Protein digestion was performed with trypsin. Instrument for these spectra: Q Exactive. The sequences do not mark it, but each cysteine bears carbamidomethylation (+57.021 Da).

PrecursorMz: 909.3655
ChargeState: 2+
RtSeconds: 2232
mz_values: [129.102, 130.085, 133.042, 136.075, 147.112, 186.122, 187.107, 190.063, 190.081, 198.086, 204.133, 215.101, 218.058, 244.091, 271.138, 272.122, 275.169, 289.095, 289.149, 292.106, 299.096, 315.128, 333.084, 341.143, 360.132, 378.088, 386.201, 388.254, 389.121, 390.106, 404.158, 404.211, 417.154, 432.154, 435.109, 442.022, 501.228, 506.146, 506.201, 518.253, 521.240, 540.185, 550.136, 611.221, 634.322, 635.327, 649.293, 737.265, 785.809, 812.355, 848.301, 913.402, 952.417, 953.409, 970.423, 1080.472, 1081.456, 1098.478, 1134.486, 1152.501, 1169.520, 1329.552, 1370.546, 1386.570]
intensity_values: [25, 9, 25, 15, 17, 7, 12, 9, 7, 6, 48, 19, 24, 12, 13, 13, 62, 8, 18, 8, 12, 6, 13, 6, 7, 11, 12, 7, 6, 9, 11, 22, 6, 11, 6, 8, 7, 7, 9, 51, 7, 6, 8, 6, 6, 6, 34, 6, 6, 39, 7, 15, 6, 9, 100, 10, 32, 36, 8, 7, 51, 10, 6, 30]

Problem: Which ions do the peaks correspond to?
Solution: 147.11: y1+ +K, 204.13: y2+ +G, 275.17: y3+ +A, 404.21: y4+ +E, 518.25: y5+ +N, 649.29: y6+ +M, 812.36: y7+ +Y, 913.40: y8+ +T, 970.42: y9+ +G, 1098.48: y10+ +Q, 1169.52: y11+ +A, 1329.55: y12+ +C, 1386.57: y13+ +G, 215.10: b2+ +VD, 272.12: b3+ +G, 432.15: b4+ +C, 848.30: b8+, 129.10: y1-H2O+, 130.09: y1-NH3+, 186.12: y2-H2O+, 386.20: y4-H2O+, 501.23: y5-NH3+, 952.42: y9-H2O+, 1080.47: y10-H2O+, 1081.46: y10-NH3+, 1152.50: y11-NH3+, 187.11: a2+, 404.16: a4+, 190.06: int(GC-CO), 218.06: int(GC), 244.09: int(NE), 289.10: int(GCA), 315.13: int(NEA), 333.08: int(DGC), 360.13: int(CAQ), 378.09: int(CGC), 390.11: int(DGCG), 417.15: int(GCAQ), 435.11: int(GCGC), 133.04: imm C(cam), 136.08: imm Y

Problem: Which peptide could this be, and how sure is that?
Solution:
* VDGCGCAQGTYMNEAGK (99%)

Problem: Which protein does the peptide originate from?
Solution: VWFD domain-containing protein (A0A671UB16), residues 619 to 635.

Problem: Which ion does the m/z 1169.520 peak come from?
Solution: At m/z 1169.520: y11+, corresponding to the last 11 residues (AQGTYMNEAGK), charge 1+.